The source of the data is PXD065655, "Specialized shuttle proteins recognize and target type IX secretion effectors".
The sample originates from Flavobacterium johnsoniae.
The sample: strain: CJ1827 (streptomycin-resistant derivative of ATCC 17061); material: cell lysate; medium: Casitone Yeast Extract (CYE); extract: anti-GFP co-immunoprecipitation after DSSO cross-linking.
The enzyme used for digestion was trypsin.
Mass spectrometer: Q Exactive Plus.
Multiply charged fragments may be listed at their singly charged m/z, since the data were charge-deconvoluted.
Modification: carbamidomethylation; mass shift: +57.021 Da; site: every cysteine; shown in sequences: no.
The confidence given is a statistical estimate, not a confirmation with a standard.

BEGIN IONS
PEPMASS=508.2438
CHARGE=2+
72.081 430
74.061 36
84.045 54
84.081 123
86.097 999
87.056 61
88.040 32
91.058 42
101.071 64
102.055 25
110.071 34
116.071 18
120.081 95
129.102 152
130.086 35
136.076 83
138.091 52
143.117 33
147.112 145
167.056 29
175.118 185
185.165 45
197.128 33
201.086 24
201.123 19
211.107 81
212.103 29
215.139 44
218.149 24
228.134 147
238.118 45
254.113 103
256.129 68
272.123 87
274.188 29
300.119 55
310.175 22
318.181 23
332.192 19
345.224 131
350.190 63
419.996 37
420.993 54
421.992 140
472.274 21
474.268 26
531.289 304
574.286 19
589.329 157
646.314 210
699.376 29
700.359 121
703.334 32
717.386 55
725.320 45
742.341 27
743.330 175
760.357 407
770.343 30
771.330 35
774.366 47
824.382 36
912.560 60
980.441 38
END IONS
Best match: (+27.99)-NINDGEAVR
P(correct): 85%
Modified residues: formylation on the N-terminus; Mass error: +0.0 ppm; Explained intensity: 57%; Cleavages seen: 7 of 8; Protein's organism: Flavobacterium johnsoniae; Observed mass: 1014.473 Da; Order not shown by the fragments: N1-I2
Ions assigned:
| m/z | ion |
|---|---|
| 72.081 | V immonium |
| 84.045 | E-H2O immonium |
| 86.097 | L/I immonium |
| 87.056 | N immonium |
| 88.040 | D immonium |
| 102.055 | E immonium |
| 175.118 | y_1 |
| 201.086 | EA internal |
| 228.134 | a_2 |
| 238.118 | b_2-H2O |
| 256.129 | b_2 |
| 274.188 | y_2 |
| 345.224 | y_3 |
| 474.268 | y_4 |
| 531.289 | y_5 |
| 646.314 | y_6 |
| 742.341 | y_7-H2O |
| 743.330 | y_7-NH3 |
| 760.357 | y_7 |